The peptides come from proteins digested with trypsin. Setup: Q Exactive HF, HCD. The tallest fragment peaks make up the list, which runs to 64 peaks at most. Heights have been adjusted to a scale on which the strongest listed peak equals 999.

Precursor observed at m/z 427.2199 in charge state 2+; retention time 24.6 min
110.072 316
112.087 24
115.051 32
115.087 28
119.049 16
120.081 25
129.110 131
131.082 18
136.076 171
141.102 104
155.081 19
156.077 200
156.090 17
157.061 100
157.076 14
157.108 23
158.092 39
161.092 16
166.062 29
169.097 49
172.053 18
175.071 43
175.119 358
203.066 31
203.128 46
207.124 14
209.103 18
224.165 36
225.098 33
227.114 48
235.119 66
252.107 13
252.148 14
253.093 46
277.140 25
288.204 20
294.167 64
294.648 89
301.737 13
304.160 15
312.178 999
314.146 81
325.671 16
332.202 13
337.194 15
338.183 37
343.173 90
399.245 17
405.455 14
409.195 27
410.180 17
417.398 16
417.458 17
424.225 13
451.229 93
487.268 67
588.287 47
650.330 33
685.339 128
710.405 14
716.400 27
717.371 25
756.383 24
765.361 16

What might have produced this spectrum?
PAPHFER
Reliability: confident, 99%
Close rivals: none close

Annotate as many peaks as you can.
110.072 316 Imm-H
112.087 24 Imm-R-NH3
115.051 32 none
115.087 28 none
119.049 16 none
120.081 25 Imm-F
129.110 131 none
131.082 18 none
136.076 171 none
141.102 104 a2
155.081 19 none
156.077 200 none
156.090 17 none
157.061 100 none
157.076 14 none
157.108 23 y1-H2O
158.092 39 y1-NH3
161.092 16 none
166.062 29 none
169.097 49 b2
172.053 18 none
175.071 43 none
175.119 358 y1
203.066 31 none
203.128 46 none
207.124 14 none
209.103 18 none
224.165 36 none
225.098 33 none
227.114 48 none
235.119 66 none
252.107 13 none
252.148 14 none
253.093 46 none
277.140 25 none
288.204 20 none
294.167 64 none
294.648 89 y4++
301.737 13 none
304.160 15 y2
312.178 999 none
314.146 81 none
325.671 16 none
332.202 13 none
337.194 15 none
338.183 37 none
343.173 90 y5++
399.245 17 none
405.455 14 none
409.195 27 none
410.180 17 none
417.398 16 none
417.458 17 none
424.225 13 none
451.229 93 y3
487.268 67 none
588.287 47 y4
650.330 33 none
685.339 128 y5
710.405 14 none
716.400 27 none
717.371 25 none
756.383 24 y6
765.361 16 none

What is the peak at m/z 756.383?
At m/z 756.383 the ion is y6, which denotes the last 6 residues (APHFER), charge 1+.

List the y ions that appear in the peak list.
y1, y2, y3, y4, y5 and y6.

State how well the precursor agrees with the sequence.
Expected m/z 427.2194; deviation +1.2 ppm.

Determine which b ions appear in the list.
b2.